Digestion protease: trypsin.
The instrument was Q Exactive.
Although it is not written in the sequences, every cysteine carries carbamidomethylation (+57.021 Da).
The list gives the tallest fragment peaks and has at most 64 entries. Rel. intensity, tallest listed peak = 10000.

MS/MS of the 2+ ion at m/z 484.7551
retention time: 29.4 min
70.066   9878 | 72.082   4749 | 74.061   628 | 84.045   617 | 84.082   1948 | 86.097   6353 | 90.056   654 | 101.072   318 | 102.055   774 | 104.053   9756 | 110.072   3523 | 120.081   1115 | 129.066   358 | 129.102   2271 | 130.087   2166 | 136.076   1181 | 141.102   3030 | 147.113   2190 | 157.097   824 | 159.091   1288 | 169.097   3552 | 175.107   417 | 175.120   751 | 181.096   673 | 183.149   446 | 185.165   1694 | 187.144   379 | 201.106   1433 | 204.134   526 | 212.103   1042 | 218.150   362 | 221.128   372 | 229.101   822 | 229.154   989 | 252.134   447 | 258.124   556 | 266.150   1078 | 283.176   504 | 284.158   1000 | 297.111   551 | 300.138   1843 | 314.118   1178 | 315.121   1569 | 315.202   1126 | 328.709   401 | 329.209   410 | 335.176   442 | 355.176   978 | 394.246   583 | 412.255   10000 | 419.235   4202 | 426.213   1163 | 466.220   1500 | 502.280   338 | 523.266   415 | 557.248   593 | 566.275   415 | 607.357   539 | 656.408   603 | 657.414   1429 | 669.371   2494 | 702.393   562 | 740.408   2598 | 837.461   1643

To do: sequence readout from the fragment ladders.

With a charge of 2+, the precursor at m/z 484.7551 amounts to 967.496 Da as a neutral molecule.

Start at 19.018 (water plus a proton) and follow the y series from the C-terminus:
y1 147.113: +128.095 = K
y2 218.150: +71.037 = A
y3 315.202: +97.052 = P
y4 412.255: +97.053 = P
y6 669.371: +257.116 = tentatively A + W, or E + Q, order unknown
y7 740.408: +71.037 = A
y8 837.461: +97.053 = P
MH+ exceeds the last y ion by 131.04, corresponding to M

Beginning at a proton (1.007), read the b ions from the N-terminus:
b2 229.101: +228.094 = tentatively D + L/I, or E + V, or M + P, or N + N, order unknown
b3 300.138: +71.037 = A

These steps get as far as MPA<257.116>PPAK, leaving the gaps open.

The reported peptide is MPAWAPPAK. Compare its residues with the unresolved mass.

WA weighs 257.116, for the gap of 257.116.
The peptide's calculated mass is 967.495 Da.

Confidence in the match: 99%
Annotation: 412.255: y4+; 70.066: imm. P; 104.053: imm. M; 419.235: y8++; 169.097: int PA; 141.102: int PA-CO; 740.408: y7+; 669.371: y6+; 129.102: y1-H2O+; 147.113: y1+; 130.087: y1-NH3+; 84.082: imm. K-NH3; 300.138: b3+; 837.461: y8+; 201.106: a2+; 159.091: imm. W; 426.213: int PAWA; 315.202: y3+; 266.150: int APP; 355.176: int PAW; 229.101: b2+; 394.246: y4-H2O+; 258.124: int AW; 523.266: int PAWAP; 218.150: y2+